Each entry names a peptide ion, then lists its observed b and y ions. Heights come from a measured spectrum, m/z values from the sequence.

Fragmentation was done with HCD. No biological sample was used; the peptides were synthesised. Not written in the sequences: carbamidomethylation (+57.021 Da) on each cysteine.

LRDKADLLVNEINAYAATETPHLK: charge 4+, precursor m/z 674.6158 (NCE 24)
MZ = 783.436 rel_int = 1.000 label = b14^2+
MZ = 896.484 rel_int = 0.478 label = y8
MZ = 825.446 rel_int = 0.415 label = y7
MZ = 747.917 rel_int = 0.400 label = b13^2+
MZ = 634.354 rel_int = 0.348 label = b11^2+
MZ = 864.968 rel_int = 0.344 label = b15^2+
MZ = 522.626 rel_int = 0.336 label = b14^3+
MZ = 967.521 rel_int = 0.324 label = y9
MZ = 900.486 rel_int = 0.238 label = b16^2+
MZ = 724.399 rel_int = 0.213 label = y6
MZ = 595.356 rel_int = 0.176 label = y5
MZ = 494.309 rel_int = 0.173 label = y4
MZ = 690.896 rel_int = 0.172 label = b12^2+
MZ = 512.811 rel_int = 0.170 label = b9^2+
MZ = 463.277 rel_int = 0.157 label = b8^2+
MZ = 600.660 rel_int = 0.156 label = b16^3+
MZ = 836.420 rel_int = 0.129 label = y15^2+
MZ = 413.227 rel_int = 0.129 label = y7^2+
MZ = 448.745 rel_int = 0.117 label = y8^2+
MZ = 850.450 rel_int = 0.111 label = b23^3+
MZ = 484.264 rel_int = 0.103 label = y9^2+
MZ = 498.947 rel_int = 0.100 label = b13^3+
MZ = 936.005 rel_int = 0.098 label = b17^2+
MZ = 513.314 rel_int = 0.097 label = b4
MZ = 1130.584 rel_int = 0.090 label = y10
MZ = 885.955 rel_int = 0.089 label = y16^2+
MZ = 666.362 rel_int = 0.084 label = y18^3+
MZ = 601.314 rel_int = 0.073 label = y11^2+
MZ = 460.933 rel_int = 0.070 label = b12^3+
MZ = 147.113 rel_int = 0.064 label = y1
MZ = 658.021 rel_int = 0.060 label = b18^3+
MZ = 576.981 rel_int = 0.057 label = b15^3+
MZ = 565.796 rel_int = 0.055 label = y10^2+
MZ = 714.878 rel_int = 0.054 label = y13^2+
MZ = 406.735 rel_int = 0.050 label = b7^2+
MZ = 260.197 rel_int = 0.046 label = y2
MZ = 925.547 rel_int = 0.044 label = b8
MZ = 569.833 rel_int = 0.040 label = b10^2+
MZ = 779.399 rel_int = 0.037 label = y14^2+
MZ = 350.193 rel_int = 0.037 label = b6^2+
MZ = 812.755 rel_int = 0.033 label = b22^3+
MZ = 699.378 rel_int = 0.032 label = b6
MZ = 812.462 rel_int = 0.031 label = b7
MZ = 1201.621 rel_int = 0.030 label = y11
MZ = 1315.664 rel_int = 0.027 label = y12
MZ = 734.718 rel_int = 0.023 label = b20^3+
MZ = 624.339 rel_int = 0.021 label = b17^3+
MZ = 397.256 rel_int = 0.020 label = y3
MZ = 590.972 rel_int = 0.020 label = y16^3+
MZ = 986.529 rel_int = 0.019 label = b18^2+
MZ = 1024.615 rel_int = 0.018 label = b9
MZ = 423.238 rel_int = 0.017 label = b11^3+
MZ = 584.352 rel_int = 0.015 label = b5
MZ = 1051.050 rel_int = 0.013 label = b19^2+
MZ = 298.182 rel_int = 0.012 label = y5^2+
MZ = 270.192 rel_int = 0.012 label = b2
MZ = 323.178 rel_int = 0.010 label = y9^3+
MZ = 942.497 rel_int = 0.009 label = y17^2+
MZ = 292.679 rel_int = 0.009 label = b5^2+

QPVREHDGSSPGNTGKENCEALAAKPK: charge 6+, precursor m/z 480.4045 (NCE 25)
MZ = 514.335 rel_int = 1.000 label = y5
MZ = 547.255 rel_int = 0.615 label = b10^2+
MZ = 506.264 rel_int = 0.408 label = y14^3+
MZ = 627.419 rel_int = 0.386 label = y6
MZ = 443.298 rel_int = 0.381 label = y4
MZ = 472.582 rel_int = 0.325 label = y13^3+
MZ = 624.292 rel_int = 0.300 label = b12^2+
MZ = 698.456 rel_int = 0.258 label = y7
MZ = 244.166 rel_int = 0.257 label = y2
MZ = 544.279 rel_int = 0.242 label = y15^3+
MZ = 563.286 rel_int = 0.225 label = y16^3+
MZ = 595.637 rel_int = 0.189 label = y17^3+
MZ = 314.213 rel_int = 0.187 label = y6^2+
MZ = 257.671 rel_int = 0.155 label = y5^2+
MZ = 349.732 rel_int = 0.127 label = y7^2+
MZ = 708.369 rel_int = 0.114 label = y13^2+
MZ = 503.739 rel_int = 0.104 label = b9^2+
MZ = 414.253 rel_int = 0.072 label = y8^2+
MZ = 372.261 rel_int = 0.072 label = y3
MZ = 147.113 rel_int = 0.060 label = y1
MZ = 551.290 rel_int = 0.055 label = y10^2+
MZ = 681.313 rel_int = 0.054 label = b13^2+
MZ = 758.893 rel_int = 0.050 label = y14^2+
MZ = 329.848 rel_int = 0.046 label = y9^3+
MZ = 222.152 rel_int = 0.040 label = y4^2+
MZ = 374.198 rel_int = 0.028 label = b6^2+
MZ = 226.119 rel_int = 0.024 label = b2

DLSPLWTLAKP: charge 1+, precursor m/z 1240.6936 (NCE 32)
MZ = 813.414 rel_int = 1.000 label = b7
MZ = 712.366 rel_int = 0.938 label = b6
MZ = 526.287 rel_int = 0.930 label = b5
MZ = 997.535 rel_int = 0.577 label = b9
MZ = 926.498 rel_int = 0.463 label = b8
MZ = 316.150 rel_int = 0.401 label = b3
MZ = 413.203 rel_int = 0.338 label = b4
MZ = 244.166 rel_int = 0.317 label = y2
MZ = 529.334 rel_int = 0.313 label = y5
MZ = 428.287 rel_int = 0.259 label = y4
MZ = 229.118 rel_int = 0.106 label = b2

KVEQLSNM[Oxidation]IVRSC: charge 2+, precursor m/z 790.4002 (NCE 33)
MZ = 422.182 rel_int = 1.000 label = y3
MZ = 982.444 rel_int = 0.934 label = y8
MZ = 179.048 rel_int = 0.904 label = y1
MZ = 266.081 rel_int = 0.603 label = y2
MZ = 521.250 rel_int = 0.566 label = y4
MZ = 228.171 rel_int = 0.517 label = b2
MZ = 357.213 rel_int = 0.486 label = b3
MZ = 1095.529 rel_int = 0.484 label = y9
MZ = 634.334 rel_int = 0.398 label = y5
MZ = 1352.630 rel_int = 0.398 label = y11
MZ = 598.356 rel_int = 0.368 label = b5
MZ = 781.370 rel_int = 0.342 label = y6
MZ = 895.412 rel_int = 0.325 label = y7
MZ = 1223.587 rel_int = 0.304 label = y10
MZ = 657.864 rel_int = 0.165 label = b11^2+
MZ = 485.272 rel_int = 0.164 label = b4
MZ = 1451.698 rel_int = 0.126 label = y12
MZ = 701.380 rel_int = 0.102 label = b12^2+
MZ = 799.431 rel_int = 0.089 label = b7
MZ = 685.388 rel_int = 0.082 label = b6
MZ = 946.466 rel_int = 0.069 label = b8
MZ = 548.268 rel_int = 0.066 label = y9^2+

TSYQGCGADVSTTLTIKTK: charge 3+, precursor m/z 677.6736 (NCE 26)
MZ = 776.406 rel_int = 1.000 label = y15^2+
MZ = 840.435 rel_int = 0.350 label = y16^2+
MZ = 921.967 rel_int = 0.330 label = y17^2+
MZ = 992.599 rel_int = 0.191 label = y9
MZ = 189.087 rel_int = 0.147 label = b2
MZ = 667.880 rel_int = 0.130 label = y13^2+
MZ = 147.113 rel_int = 0.113 label = y1
MZ = 940.346 rel_int = 0.102 label = b9
MZ = 747.895 rel_int = 0.098 label = y14^2+
MZ = 590.387 rel_int = 0.096 label = y5
MZ = 804.519 rel_int = 0.075 label = y7
MZ = 496.803 rel_int = 0.060 label = y9^2+
MZ = 965.483 rel_int = 0.053 label = y18^2+
MZ = 480.209 rel_int = 0.053 label = b4
MZ = 703.471 rel_int = 0.049 label = y6
MZ = 376.255 rel_int = 0.047 label = y3
MZ = 905.567 rel_int = 0.046 label = y8
MZ = 1206.694 rel_int = 0.044 label = y11

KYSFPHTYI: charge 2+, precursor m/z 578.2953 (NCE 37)
MZ = 630.325 rel_int = 1.000 label = y5
MZ = 380.692 rel_int = 0.751 label = b6^2+
MZ = 295.165 rel_int = 0.548 label = y2
MZ = 623.319 rel_int = 0.526 label = b5
MZ = 533.272 rel_int = 0.438 label = y4
MZ = 526.266 rel_int = 0.397 label = b4
MZ = 431.216 rel_int = 0.353 label = b7^2+
MZ = 292.166 rel_int = 0.317 label = b2
MZ = 132.102 rel_int = 0.274 label = y1
MZ = 760.378 rel_int = 0.261 label = b6
MZ = 861.425 rel_int = 0.145 label = b7
MZ = 512.748 rel_int = 0.121 label = b8^2+
MZ = 864.425 rel_int = 0.111 label = y7
MZ = 379.198 rel_int = 0.088 label = b3